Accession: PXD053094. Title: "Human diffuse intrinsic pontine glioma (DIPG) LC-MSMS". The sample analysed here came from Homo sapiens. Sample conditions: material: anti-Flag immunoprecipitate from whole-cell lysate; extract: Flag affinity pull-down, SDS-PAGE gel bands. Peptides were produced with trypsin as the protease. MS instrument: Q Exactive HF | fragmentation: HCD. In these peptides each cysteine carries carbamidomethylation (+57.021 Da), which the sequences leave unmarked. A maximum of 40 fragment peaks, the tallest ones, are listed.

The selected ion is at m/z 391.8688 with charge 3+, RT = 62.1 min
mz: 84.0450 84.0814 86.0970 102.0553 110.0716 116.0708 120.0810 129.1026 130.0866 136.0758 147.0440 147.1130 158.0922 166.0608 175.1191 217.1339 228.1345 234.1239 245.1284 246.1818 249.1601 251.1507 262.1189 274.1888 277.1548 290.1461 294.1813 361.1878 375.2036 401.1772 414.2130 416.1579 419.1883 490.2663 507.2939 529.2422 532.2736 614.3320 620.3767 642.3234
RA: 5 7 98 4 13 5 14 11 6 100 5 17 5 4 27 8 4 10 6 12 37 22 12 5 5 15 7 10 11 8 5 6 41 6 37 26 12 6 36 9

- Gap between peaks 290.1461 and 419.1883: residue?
  That is a gap of 129.0422, so it matches glutamate (E) (residue mass 129.0426).

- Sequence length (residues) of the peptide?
  Length: 9 residues.

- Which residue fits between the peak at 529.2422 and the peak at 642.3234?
  Gap: 113.0812 | Match: leucine or isoleucine (L/I) | Residue mass: 113.0841

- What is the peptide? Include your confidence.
  LHYDILEDR (confidence 99%)

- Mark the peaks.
  84.0450 → E-H2O immonium
86.0970 → L/I immonium
102.0553 → E immonium
110.0716 → H immonium
136.0758 → Y immonium
158.0922 → y1-NH3
175.1191 → y1
251.1507 → b2
290.1461 → y2
401.1772 → y3-H2O
414.2130 → b3
416.1579 → internal HYD
419.1883 → y3
529.2422 → b4
532.2736 → y4
614.3320 → a5
642.3234 → b5

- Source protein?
  SHC SH2 domain-binding protein 1 (SHCBP1, Q8NEM2), residues 230 to 238.

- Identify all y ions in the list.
  y1, y2, y3 and y4.

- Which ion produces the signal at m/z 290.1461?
  The ion y2 accounts for m/z 290.1461: the last 2 residues (DR), charge 1+.

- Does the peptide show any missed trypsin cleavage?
  None were missed.